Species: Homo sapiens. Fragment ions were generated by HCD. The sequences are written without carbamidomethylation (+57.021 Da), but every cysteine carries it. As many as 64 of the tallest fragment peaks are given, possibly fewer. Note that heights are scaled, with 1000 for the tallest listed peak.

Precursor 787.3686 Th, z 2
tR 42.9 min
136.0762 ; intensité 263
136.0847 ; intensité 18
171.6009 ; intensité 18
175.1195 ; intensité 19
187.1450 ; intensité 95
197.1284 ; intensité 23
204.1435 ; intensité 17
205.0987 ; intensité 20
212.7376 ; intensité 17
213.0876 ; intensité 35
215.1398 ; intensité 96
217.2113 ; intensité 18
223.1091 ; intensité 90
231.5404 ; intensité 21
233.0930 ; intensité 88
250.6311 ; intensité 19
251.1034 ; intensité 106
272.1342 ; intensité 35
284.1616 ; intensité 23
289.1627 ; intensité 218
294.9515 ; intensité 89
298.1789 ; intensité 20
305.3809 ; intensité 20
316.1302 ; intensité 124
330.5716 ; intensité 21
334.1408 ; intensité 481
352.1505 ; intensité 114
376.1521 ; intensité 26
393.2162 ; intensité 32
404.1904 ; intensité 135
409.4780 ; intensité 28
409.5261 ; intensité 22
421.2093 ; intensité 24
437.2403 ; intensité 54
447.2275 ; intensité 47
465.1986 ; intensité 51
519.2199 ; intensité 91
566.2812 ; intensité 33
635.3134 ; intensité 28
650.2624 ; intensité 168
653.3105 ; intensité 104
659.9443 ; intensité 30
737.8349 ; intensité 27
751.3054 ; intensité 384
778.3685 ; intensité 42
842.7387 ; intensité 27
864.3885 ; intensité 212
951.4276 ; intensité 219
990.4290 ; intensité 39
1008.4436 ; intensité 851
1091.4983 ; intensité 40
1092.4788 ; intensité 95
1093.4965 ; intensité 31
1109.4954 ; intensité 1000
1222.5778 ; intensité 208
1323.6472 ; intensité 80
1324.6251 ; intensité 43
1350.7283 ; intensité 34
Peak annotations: 175.1195: y1 +R, 289.1627: y2 +N, 404.1904: y3 +D, 519.2199: y4 +D, 650.2624: y5 +M, 751.3054: y6 +T, 864.3885: y7 +L, 951.4276: y8 +S, 1008.4436: y9 +G, 1109.4954: y10 +T, 1222.5778: y11 +L, 251.1034: b2 +YS, 352.1505: b3 +T, 566.2812: b5 +LT, 272.1342: y2-NH3, 990.4290: y9-H2O, 1091.4983: y10-H2O, 1092.4788: y10-NH3, 653.3105: y12-H2O++, 233.0930: b2-H2O, 334.1408: b3-H2O, 447.2275: b4-H2O, 223.1091: a2, 778.3685: precursor-H2O++, 187.1450: internal TL-CO, 197.1284: internal TL-H2O, 215.1398: internal TL, 136.0762: imm Y
Likeliest peptide: YSTLTGSLTMDDNR, 0.99
Modifications: none | Elemental formula: C64H104N18O26S | Theoretical neutral mass: 1572.7090 Da | Mass error: +8.7 ppm | Explained intensity: 84% | Cleavages seen: 12 of 13